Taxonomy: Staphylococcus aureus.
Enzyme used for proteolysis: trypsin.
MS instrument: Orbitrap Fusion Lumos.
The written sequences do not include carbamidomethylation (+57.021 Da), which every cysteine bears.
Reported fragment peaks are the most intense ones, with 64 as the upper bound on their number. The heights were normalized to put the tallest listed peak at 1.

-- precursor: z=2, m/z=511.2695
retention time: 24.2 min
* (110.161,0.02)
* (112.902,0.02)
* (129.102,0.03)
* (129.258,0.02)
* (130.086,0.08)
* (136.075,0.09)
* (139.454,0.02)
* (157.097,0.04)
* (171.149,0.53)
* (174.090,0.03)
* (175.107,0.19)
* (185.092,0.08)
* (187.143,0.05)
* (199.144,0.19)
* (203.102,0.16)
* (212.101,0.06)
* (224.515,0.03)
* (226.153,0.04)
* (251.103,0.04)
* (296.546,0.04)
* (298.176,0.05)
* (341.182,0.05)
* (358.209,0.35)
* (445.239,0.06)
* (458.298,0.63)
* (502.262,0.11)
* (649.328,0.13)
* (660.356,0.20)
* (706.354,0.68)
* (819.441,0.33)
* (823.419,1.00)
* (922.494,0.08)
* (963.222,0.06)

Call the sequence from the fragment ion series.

The 2+ precursor ion, m/z 511.2695, has neutral mass 1020.524 Da.

The y-ion series, read from the C-terminus, with a start of 19.018 (water plus a proton):
y? 358.209: +339.191 = a gap, not read here
y? 445.239: +87.030 = S
y? 502.262: +57.023 = G
y? 649.328: +147.066 = F
y? 706.354: +57.026 = G
y? 819.441: +113.087 = L/I
What is left from the last y ion to MH+: 202.09 = maybe A + M, or T + T; order not shown

Result: <gap 202.09>LGFGS<gap 339.191>, incomplete where a mass is shown. L stands for leucine or isoleucine, which have the same mass.

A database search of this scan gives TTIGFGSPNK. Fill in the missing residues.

The gap of 202.09 is TT, calculated 202.095.
The gap of 339.191 is PNK, calculated 339.191.
Whole peptide: calculated 1020.524 Da, measured 1020.524.

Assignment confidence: 0.99
Peak identities: 129.102 is y1-H2O | 130.086 is y1-NH3 | 175.107 is a2 | 185.092 is b2-H2O | 203.102 is b2 | 212.101 is int(PN) | 298.176 is b3-H2O | 341.182 is y3-NH3 | 358.209 is y3 | 445.239 is y4 | 502.262 is y5 | 649.328 is y6 | 706.354 is y7 | 819.441 is y8